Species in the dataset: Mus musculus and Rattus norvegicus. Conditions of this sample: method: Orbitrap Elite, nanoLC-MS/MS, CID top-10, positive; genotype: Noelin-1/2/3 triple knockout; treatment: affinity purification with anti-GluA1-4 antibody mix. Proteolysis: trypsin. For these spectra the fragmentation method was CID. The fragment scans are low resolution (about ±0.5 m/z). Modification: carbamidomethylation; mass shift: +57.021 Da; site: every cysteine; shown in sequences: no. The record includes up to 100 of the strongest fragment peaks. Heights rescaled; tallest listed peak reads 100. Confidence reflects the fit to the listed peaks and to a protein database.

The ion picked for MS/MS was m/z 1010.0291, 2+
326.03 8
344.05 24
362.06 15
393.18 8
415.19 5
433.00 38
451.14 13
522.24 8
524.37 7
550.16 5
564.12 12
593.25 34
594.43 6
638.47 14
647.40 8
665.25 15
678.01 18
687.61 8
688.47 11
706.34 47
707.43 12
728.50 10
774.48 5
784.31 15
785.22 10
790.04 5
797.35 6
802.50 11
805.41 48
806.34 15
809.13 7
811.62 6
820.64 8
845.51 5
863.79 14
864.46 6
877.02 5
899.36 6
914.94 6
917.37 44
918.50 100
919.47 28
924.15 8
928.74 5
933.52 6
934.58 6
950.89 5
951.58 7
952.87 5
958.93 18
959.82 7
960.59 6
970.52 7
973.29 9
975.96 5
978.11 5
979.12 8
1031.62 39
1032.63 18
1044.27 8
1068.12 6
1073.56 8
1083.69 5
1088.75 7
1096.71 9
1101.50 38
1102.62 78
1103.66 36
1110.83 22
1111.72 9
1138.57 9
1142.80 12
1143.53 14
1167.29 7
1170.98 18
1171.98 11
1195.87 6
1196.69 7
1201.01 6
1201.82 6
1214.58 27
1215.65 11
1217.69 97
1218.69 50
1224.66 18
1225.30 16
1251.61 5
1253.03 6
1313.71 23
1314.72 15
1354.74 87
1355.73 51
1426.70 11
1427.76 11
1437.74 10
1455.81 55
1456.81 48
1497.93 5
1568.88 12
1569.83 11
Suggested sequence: (fo)-YTSALTHDAILVIAEAFR
Match confidence: 0.55
Other contenders: YT(fo)SALTHDAILVIAEAFR - 0.30
The doubt is over which residue is modified.
Precursor neutral mass: 2018.044 Da
Labelled peaks, assuming the first: 362.06 b3-H2O; 393.18 y3; 451.14 b4; 522.24 y4; 564.12 b5; 593.25 y5; 594.43 y5 13C; 647.40 b6-H2O; 665.25 b6; 678.01 y12²⁺; 706.34 y6; 707.43 y6 13C; 728.50 y13²⁺; 774.48 a7; 784.31 b7-H2O; 805.41 y7; 806.34 y7 13C; 820.64 y15²⁺; 899.36 b8-H2O; 917.37 b8; 918.50 y8; 919.47 y8 13C; 970.52 b9-H2O; 1031.62 y9; 1032.63 y9 13C; 1101.50 b10; 1102.62 y10; 1103.66 y10 13C; 1196.69 b11-H2O; 1214.58 b11; 1215.65 b11 13C; 1217.69 y11; 1218.69 y11 13C; 1313.71 b12; 1314.72 b12 13C; 1354.74 y12; 1355.73 y12 13C; 1426.70 b13; 1427.76 b13 13C; 1437.74 y13-H2O; 1455.81 y13; 1456.81 y13 13C; 1568.88 y14; 1569.83 y14 13C